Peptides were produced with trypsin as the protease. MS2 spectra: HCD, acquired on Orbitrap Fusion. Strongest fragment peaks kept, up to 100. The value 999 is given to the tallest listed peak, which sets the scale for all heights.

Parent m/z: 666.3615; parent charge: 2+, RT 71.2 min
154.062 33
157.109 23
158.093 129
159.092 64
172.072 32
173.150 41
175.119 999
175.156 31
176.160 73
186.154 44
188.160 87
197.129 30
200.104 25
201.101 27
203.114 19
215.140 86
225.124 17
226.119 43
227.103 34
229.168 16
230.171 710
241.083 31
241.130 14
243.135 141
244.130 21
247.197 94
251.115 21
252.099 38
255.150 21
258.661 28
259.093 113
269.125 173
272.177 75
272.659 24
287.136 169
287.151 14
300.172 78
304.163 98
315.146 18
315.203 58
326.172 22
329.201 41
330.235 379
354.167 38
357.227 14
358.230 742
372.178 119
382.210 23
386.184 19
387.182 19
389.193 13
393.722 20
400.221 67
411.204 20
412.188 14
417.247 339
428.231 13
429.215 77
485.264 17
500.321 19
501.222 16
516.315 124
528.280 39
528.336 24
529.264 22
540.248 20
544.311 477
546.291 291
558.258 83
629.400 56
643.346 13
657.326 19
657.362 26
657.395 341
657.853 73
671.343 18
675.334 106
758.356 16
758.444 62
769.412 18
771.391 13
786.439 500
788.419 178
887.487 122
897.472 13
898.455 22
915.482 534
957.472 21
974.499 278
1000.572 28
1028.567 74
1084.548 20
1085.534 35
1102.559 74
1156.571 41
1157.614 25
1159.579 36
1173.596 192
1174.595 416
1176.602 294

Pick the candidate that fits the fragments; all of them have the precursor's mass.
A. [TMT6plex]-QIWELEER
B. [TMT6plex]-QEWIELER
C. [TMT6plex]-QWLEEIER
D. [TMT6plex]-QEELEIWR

[TMT6plex]-QWLEEIER, option C.

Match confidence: confident
Matched peaks:
y1-H2O	157.109
y1-NH3	158.093
W immonium	159.092
y1	175.119
int(LE-CO)	215.140
int(LE-H2O)	225.124
cleaved tag	230.171
int(EE-H2O)	241.083
int(LE)	243.135
int(EE)	259.093
int(WL-CO)	272.177
y2-NH3	287.136
int(WL)	300.172
y2	304.163
a1	330.235
int(LEE-H2O)	354.167
b1	358.230
int(LEE)	372.178
y3-NH3	400.221
int(WLE-H2O)	411.204
y3	417.247
int(WLE)	429.215
int(LEEI)	485.264
int(EEIE)	501.222
a2	516.315
y4-H2O	528.280
y4-NH3	529.264
b2	544.311
y4	546.291
int(WLEE)	558.258
a3	629.400
y5-H2O	657.326
prec-H2O(2+)	657.362
b3	657.395
prec-NH3(2+)	657.853
y5	675.334
a4	758.444
b4-NH3	769.412
y6-NH3	771.391
b4	786.439
y6	788.419
a5	887.487
b5-H2O	897.472
b5-NH3	898.455
b5	915.482
y7-NH3	957.472
y7	974.499
a6	1000.572
b6	1028.567
b7	1157.614